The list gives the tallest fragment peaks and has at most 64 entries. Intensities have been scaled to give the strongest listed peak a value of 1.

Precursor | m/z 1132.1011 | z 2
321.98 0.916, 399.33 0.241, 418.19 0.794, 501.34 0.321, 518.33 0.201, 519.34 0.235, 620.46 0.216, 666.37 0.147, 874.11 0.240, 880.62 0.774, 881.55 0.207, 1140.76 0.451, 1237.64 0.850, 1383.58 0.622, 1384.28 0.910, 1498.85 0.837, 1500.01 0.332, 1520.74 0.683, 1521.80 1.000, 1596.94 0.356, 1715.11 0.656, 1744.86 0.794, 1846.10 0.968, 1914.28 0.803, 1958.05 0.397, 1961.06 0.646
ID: (itraq8)-LTFVDFLTYDVLDQNR
Certainty: good, 90%
Also possible: none
Precursor error: +1.7 ppm
Matched intensity: 49%
Cleavages seen: 6 of 15
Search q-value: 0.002
Protein: Glutathione S-transferase Mu 5 (Gstm5, Q9Z1B2)
Peak labels: 1846.10 -> y_15+; 1498.85 -> y_12+; 1744.86 -> y_14+; 418.19 -> b_1+; 880.62 -> b_5+; 1383.58 -> y_11+; 1140.76 -> b_7+; 1958.05 -> b_14-NH3+; 1500.01 -> y_12+ iso1; 501.34 -> b_2-H2O+; 399.33 -> y_3-H2O+; 519.34 -> b_2+; 881.55 -> b_5+ iso1; 666.37 -> b_3+

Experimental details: The origin of the sample is Rattus rattus. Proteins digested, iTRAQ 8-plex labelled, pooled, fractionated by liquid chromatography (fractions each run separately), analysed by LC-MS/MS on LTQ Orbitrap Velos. Proteins were subjected to digestion with trypsin. Measured on LTQ Orbitrap Velos (CID). Fragment tolerance: 0.5 m/z.